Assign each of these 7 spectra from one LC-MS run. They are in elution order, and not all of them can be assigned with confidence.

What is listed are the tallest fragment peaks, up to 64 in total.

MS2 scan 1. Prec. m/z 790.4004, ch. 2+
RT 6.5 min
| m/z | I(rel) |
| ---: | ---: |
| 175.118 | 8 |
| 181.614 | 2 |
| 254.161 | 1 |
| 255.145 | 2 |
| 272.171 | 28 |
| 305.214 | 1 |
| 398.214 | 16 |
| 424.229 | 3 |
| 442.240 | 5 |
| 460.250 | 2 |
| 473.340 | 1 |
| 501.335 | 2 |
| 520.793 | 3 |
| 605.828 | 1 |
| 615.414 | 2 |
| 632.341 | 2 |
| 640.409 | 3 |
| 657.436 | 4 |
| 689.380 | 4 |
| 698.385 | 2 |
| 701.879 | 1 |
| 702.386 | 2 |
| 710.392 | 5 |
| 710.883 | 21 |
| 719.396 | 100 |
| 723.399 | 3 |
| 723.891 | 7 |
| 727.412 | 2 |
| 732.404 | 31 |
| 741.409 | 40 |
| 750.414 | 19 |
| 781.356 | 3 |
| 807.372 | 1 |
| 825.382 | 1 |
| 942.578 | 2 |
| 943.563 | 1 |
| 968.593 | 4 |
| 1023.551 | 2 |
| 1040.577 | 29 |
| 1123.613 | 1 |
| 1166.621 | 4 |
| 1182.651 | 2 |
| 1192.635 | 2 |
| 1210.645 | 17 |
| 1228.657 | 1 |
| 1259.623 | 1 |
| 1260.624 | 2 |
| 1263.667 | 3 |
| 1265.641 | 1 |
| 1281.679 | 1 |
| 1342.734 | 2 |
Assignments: y1 +R (175.118); y2 +P (272.171); b2 +(tmtpro)-PV (501.335); b3 +R (657.436); b8 (1040.577); b8++ (520.793); y2-H2O (254.161); y2-NH3 (255.145); y4-H3PO4 (442.240); y9-H3PO4 (825.382); b3-NH3 (640.409); b8-NH3 (1023.551); b9-H2O (1123.613); b10-H3PO4 (1210.645); b10-H3PO4++ (605.828); a2 (473.340); precursor-H3PO4++ (741.409); intact tag (305.214)
Match: (tmtpro)-PVRPGGGDTS(ph)PR, 0.90
Bonds covered: 5 of 11; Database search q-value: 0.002; Measured neutral mass: 1578.786 Da; Stretches of unproven order: P1-V2, P4-D8, T9-S10

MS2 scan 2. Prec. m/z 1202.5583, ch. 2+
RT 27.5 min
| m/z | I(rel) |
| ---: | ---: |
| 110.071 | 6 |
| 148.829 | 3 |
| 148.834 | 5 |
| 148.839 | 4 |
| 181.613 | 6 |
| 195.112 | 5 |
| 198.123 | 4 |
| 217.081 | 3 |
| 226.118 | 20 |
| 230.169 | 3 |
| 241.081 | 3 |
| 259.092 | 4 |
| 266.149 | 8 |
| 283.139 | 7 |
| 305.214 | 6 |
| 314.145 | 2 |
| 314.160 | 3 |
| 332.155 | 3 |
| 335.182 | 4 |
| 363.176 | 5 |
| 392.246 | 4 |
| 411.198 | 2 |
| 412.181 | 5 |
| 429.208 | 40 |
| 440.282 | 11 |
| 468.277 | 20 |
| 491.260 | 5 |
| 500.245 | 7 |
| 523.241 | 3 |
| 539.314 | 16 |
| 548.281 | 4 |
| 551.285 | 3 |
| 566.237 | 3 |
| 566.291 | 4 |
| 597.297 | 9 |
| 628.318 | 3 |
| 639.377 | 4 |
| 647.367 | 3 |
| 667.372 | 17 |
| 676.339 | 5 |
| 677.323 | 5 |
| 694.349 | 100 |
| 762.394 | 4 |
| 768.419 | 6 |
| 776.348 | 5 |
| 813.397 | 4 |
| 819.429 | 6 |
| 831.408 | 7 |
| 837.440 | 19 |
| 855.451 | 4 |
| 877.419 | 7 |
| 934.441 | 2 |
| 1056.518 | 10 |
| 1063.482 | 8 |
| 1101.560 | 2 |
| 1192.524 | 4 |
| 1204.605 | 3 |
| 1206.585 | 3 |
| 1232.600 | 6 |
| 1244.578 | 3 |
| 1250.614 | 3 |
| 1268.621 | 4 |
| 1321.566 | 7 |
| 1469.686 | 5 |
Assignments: y3 +QGQ (332.155); y4 +P (429.208); y5 +A (500.245); y6 +P (597.297); y7 +P (694.349); y8 +H (831.408); y10 +PQ (1056.518); y12 +GM (1244.578); y14 +PQ (1469.686); b1 +(tmtpro)-Y (468.277); b2 +A (539.314); b3 +Q (667.372); b4 +T (768.419); y3-H2O (314.145); y4-H2O (411.198); y4-NH3 (412.181); y7-NH3 (677.323); b5-H3PO4 (837.440); b9-H3PO4 (1250.614); a1 (440.282); a3 (639.377); internal PP (195.112); internal PQ-CO (198.123); internal PQ (226.118); internal PPA (266.149); internal PQG (283.139); internal PQH (363.176); internal PPAPQ (491.260); internal PPAPQG (548.281); internal PQHPPA (628.318); H immonium (110.071); intact tag (305.214)
Match: (tmtpro)-YAQTS(ph)PQGMPQHPPAPQGQ, 0.99
Bonds covered: 13 of 18; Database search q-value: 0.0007; Measured neutral mass: 2403.102 Da; Stretches of unproven order: P6-Q7, G8-M9, P10-Q11, Q17-Q19

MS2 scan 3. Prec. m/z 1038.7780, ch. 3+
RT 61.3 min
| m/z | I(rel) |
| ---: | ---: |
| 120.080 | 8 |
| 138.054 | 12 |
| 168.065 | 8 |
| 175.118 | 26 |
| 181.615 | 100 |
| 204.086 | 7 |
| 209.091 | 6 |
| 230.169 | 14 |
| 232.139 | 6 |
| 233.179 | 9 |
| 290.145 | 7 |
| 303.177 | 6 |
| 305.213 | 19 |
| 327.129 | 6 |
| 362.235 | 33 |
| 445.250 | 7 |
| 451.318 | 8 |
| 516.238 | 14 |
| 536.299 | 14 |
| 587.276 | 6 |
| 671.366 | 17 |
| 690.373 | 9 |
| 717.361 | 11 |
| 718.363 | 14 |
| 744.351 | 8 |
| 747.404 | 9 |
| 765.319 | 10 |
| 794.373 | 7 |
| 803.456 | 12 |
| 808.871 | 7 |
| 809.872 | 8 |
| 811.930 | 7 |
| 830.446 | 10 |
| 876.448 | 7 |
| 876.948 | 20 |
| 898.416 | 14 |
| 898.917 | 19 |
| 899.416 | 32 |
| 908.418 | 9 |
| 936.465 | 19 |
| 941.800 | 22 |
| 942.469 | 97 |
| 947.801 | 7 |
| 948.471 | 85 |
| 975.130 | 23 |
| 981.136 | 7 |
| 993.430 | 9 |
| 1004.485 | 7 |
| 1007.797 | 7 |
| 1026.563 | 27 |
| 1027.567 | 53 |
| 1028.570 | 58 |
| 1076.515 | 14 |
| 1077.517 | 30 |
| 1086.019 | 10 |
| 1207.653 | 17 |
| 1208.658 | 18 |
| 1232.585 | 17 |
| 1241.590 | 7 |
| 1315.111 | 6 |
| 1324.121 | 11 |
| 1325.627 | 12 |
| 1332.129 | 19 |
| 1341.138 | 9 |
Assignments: y1 +R (175.118); y2 +G (232.139); y3 +A (303.177); y5 +AA (445.250); y9 (717.361); y10 +L (830.446); y12 +PV (1026.563); b1 +(tmtpro)-G (362.235); b4 +PPD (671.366); F immonium (120.080); intact tag (305.213)
Match: (tmtpro)-GPPDFS(ph)S(ph)DEEREPT(ph)PVLGSGAAAAGR, 0.80
Measured neutral mass: 3113.312 Da

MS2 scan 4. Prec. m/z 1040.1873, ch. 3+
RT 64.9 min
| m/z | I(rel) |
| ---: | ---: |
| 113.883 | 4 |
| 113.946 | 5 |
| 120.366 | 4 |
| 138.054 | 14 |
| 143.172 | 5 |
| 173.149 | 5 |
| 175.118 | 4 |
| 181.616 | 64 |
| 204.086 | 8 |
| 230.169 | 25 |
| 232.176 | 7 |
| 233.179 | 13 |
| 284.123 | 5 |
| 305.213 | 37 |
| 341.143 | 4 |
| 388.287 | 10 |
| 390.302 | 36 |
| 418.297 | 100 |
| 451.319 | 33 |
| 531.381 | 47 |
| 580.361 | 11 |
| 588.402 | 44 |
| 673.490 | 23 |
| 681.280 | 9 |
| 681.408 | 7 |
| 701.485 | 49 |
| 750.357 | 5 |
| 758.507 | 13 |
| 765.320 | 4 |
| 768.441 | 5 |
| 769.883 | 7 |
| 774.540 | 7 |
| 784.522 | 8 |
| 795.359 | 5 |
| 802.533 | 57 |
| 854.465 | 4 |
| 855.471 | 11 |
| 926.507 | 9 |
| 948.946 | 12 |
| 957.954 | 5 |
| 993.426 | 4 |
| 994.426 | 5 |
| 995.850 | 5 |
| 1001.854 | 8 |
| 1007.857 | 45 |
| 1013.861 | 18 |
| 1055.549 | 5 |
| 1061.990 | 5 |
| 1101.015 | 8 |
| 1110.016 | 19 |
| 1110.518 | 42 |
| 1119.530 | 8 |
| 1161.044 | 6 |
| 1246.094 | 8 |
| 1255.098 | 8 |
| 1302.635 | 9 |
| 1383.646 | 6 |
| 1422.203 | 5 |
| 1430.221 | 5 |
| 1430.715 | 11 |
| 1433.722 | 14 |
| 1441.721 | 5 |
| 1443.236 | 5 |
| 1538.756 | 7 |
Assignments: y1 +K(tmtpro) (451.319); y2 +E (580.361); y3 +T (681.408); y4 +S (768.441); y5 +S (855.471); y6 +A (926.507); y7 +E (1055.549); b1 +(tmtpro)-L (418.297); b2 +L (531.381); b3 +G (588.402); b4 +L (701.485); b5 +T (802.533); y11-H3PO4 (1538.756); y11-H3PO4++ (769.883); y19-H3PO4++ (1110.016); b5-H2O (784.522); b15-H3PO4++ (854.465); a1 (390.302); a4 (673.490); a5 (774.540); internal PEG (284.123); internal PEGG (341.143); intact tag (305.213); y19-H3PO4++ 13C (1110.518)
Match: (tmtpro)-LLGLTPPEGGAGDRS(ph)EEEASSTEK(tmtpro), 0.99
Bonds covered: 12 of 23; Measured neutral mass: 3117.540 Da; Stretches of unproven order: P6-E17

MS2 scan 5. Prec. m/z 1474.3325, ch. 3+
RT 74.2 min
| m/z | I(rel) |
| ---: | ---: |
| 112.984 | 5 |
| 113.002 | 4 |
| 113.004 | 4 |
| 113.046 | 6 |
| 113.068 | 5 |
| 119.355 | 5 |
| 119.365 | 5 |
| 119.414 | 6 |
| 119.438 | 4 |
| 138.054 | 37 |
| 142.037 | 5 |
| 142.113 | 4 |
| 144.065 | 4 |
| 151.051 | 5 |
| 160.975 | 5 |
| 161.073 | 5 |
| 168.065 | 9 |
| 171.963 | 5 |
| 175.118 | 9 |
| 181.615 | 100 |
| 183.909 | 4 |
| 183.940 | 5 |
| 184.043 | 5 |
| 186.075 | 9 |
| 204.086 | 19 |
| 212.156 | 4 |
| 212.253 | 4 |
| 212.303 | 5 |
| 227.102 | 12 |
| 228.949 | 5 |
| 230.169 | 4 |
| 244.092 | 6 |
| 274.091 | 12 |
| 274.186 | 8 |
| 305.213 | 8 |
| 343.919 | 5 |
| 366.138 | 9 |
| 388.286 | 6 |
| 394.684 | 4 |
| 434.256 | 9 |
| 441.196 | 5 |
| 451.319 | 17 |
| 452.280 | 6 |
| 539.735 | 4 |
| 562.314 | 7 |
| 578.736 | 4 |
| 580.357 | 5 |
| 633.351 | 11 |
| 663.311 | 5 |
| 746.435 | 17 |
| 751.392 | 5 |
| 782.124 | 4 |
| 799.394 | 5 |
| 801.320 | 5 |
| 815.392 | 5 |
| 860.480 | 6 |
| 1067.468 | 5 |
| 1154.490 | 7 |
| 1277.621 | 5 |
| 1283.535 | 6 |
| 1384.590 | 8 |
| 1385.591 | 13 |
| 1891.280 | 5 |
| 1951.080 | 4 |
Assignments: y1 +R (175.118); y2 +V (274.186); y5 +EME (663.311); y9 (1067.468); y10 +S (1154.490); y11 +E (1283.535); y12 +T (1384.590); b1 +(tmtpro)-E (434.256); b2 +Q (562.314); b3 +A (633.351); b4 +I (746.435); b5 +N (860.480); b9 (1277.621); intact tag (305.213); y12 13C (1385.591)
Match: (tmtpro)-EQAINSSENIMDINEEPGTTEGEEITESSSTEEMEVR with an M+2 precursor, 0.80; (tmtpro)-EQAINSSENIMDIN(deam)EEPGTTEGEEITESSSTEEMEVR with an M+1 precursor, 0.05
The extra dalton could be deamidation or an isotope peak.
Measured neutral mass: 4419.976 Da (M+2 peak)

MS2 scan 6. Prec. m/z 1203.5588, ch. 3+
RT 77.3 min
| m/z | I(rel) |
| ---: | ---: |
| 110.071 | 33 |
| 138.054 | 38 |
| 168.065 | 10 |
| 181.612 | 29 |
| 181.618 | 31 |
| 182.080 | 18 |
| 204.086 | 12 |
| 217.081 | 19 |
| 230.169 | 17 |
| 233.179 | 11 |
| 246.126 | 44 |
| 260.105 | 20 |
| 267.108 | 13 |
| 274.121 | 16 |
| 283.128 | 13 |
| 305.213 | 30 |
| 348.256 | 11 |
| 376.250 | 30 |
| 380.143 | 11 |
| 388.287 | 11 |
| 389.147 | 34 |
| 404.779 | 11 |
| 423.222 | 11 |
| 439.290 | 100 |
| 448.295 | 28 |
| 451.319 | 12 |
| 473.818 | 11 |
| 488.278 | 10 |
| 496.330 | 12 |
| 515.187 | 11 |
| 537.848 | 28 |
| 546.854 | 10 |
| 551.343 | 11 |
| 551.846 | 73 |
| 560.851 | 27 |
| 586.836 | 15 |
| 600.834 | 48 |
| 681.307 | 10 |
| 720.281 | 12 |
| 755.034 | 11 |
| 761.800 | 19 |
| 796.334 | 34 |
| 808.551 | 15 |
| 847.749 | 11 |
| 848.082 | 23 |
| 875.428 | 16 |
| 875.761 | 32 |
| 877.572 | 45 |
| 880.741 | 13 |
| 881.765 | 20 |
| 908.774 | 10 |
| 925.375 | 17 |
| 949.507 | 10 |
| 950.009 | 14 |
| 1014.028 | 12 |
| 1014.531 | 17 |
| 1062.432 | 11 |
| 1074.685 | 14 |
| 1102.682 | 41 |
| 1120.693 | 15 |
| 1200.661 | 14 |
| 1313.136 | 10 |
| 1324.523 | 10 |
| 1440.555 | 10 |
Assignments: y1 +Y (182.080); y2 +T (283.128); b1 +(tmtpro)-A (376.250); b2 +K(tmtpro) (808.551); b2++ (404.779); b3++ +S(ph) (488.278); b5 +PQ (1200.661); b5++ (600.834); y3-H2O (380.143); b3-H3PO4 (877.572); b3-H3PO4++ (439.290); b5-H3PO4 (1102.682); b5-H3PO4++ (551.846); b12-H3PO4++ (949.507); b13-H3PO4++ (1014.028); a1 (348.256); internal C(cam)LD (389.147); internal PPVE (423.222); internal HFDD (515.187); internal PPVEEE (681.307); H immonium (110.071); intact tag (305.213); b12-H3PO4++ 13C (950.009); b13-H3PO4++ 13C (1014.531)
Match: (tmtpro)-AK(tmtpro)S(ph)PQPPVEEEDEHFDDTVVC(cam)LDTY, 0.90
Bonds covered: 6 of 24; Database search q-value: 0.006; Measured neutral mass: 3607.655 Da; Stretches of unproven order: P4-Q5, P6-D23

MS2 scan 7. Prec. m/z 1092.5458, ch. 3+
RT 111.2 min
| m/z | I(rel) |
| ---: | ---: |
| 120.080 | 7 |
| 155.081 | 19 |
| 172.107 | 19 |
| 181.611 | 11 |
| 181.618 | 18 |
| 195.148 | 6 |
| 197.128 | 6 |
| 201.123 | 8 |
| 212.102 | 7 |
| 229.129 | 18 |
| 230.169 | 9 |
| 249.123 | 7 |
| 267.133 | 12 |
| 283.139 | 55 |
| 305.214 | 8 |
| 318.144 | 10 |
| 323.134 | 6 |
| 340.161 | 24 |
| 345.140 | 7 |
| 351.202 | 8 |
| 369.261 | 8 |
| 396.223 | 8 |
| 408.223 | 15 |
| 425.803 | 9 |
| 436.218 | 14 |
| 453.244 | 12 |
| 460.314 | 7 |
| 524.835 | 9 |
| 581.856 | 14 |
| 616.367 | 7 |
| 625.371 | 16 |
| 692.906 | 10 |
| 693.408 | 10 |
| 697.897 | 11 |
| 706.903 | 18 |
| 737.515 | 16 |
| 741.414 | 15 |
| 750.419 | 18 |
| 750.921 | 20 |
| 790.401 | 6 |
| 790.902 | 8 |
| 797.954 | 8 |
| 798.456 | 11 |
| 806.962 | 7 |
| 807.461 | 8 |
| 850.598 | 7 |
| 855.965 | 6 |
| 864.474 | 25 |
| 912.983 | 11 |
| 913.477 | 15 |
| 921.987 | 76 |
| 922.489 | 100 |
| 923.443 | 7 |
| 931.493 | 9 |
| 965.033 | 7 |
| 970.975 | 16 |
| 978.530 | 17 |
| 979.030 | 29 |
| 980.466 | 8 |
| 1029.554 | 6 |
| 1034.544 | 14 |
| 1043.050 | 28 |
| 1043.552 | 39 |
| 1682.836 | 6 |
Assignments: y2 +TF (267.133); y9 (923.443); y10 +G (980.466); b1 +(tmtpro)-K(tmtpro) (737.515); b1++ (369.261); b2 +I (850.598); b2++ (425.803); b11++ (970.975); y2-H2O (249.123); b3-H3PO4++ (460.314); b4-H3PO4++ (524.835); b5-H3PO4++ (581.856); b6-H3PO4++ (625.371); b7-H3PO4++ (706.903); b8-H3PO4++ (750.419); b8-H2O++ (790.401); b8-NH3++ (790.902); b9-H3PO4++ (806.962); b10-H3PO4++ (864.474); b11-H3PO4++ (921.987); b12-H3PO4++ (978.530); b13-H3PO4++ (1043.050); internal GPG (212.102); internal PGQ (283.139); internal GPGQ (340.161); internal PGQL (396.223); F immonium (120.080); intact tag (305.214); b8-H3PO4++ 13C (750.921); b9-H3PO4++ 13C (807.461); b11-H3PO4++ 13C (922.489); b12-H3PO4++ 13C (979.030); b13-H3PO4++ 13C (1043.552)
Match: (tmtpro)-K(tmtpro)IS(ph)ENSYSLDDLEIGPGQLSSSTF, 0.99
Bonds covered: 6 of 23; Measured neutral mass: 3274.616 Da; Stretches of unproven order: S3-D11, L12-I14, P16-S22, T23-F24

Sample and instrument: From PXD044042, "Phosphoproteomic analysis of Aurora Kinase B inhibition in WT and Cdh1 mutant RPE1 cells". The biological material was derived from Homo sapiens. Sample conditions: strain: RPE1; material: cells; tmt mix: wild type and Cdh1 mutant, barasertib and untreated. Enzyme used for proteolysis: trypsin. The instrument in this experiment was Orbitrap Eclipse; ions were fragmented by HCD.